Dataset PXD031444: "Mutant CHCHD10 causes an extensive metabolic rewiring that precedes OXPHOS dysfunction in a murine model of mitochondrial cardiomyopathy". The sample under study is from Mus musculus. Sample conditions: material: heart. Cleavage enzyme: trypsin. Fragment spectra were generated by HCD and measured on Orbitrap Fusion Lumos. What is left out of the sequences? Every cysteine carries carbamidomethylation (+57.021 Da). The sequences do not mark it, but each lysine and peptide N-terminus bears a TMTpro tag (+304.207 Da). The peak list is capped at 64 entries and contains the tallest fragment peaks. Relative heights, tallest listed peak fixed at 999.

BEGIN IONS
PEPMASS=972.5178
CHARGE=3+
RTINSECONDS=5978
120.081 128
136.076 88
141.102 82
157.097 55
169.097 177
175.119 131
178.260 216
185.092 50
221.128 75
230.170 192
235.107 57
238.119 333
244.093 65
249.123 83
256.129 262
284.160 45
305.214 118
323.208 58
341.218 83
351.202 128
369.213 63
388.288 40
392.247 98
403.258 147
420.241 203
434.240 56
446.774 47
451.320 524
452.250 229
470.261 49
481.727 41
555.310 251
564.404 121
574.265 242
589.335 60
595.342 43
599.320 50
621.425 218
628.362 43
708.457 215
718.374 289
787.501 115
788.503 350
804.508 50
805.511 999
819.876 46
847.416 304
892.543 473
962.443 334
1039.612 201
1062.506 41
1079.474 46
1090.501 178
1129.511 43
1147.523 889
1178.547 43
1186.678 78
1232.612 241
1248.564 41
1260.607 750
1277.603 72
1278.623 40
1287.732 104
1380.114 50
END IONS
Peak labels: 451.320 (y1 +K), 564.404 (y2 +L), 621.425 (y3 +G), 708.457 (y4 +S), 805.511 (y5 +P), 403.258 (y5++), 892.543 (y6 +S), 446.774 (y6++), 1039.612 (y7 +F), 1186.678 (y8 +F), 1287.732 (y9 +T), 392.247 (b1 +S), 555.310 (b2 +Y), 718.374 (b3 +Y), 847.416 (b4 +E), 962.443 (b5 +D), 1090.501 (b6 +Q), 1147.523 (b7 +G), 1260.607 (b8 +I), 787.501 (y5-H2O), 1129.511 (b7-H2O), 1062.506 (a6), 1232.612 (a8), 141.102 (PA-CO internal), 157.097 (SP-CO internal), 169.097 (PA internal), 185.092 (SP internal), 221.128 (TF-CO internal), 235.107 (FS internal), 238.119 (PAS-H2O internal), 244.093 (DQ internal), 249.123 (TF internal), 256.129 (PAS internal), 369.213 (IPAS internal), 470.261 (PASIT internal), 120.081 (F immonium), 136.076 (Y immonium), 305.214 (cleaved tag)
Sequence: SYYEDQGIPASITFFSPSGLK
Assignment confidence: 0.99
Next best: none
Mods: only the fixed ones; Chemical formula: C123[13C]14H205N25[15N]4O40; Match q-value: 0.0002; From protein: Uroporphyrinogen-III synthase (Uros, P51163); Location: 182-202; Protein's organism: Mus musculus; Precursor neutral mass: 2914.532 Da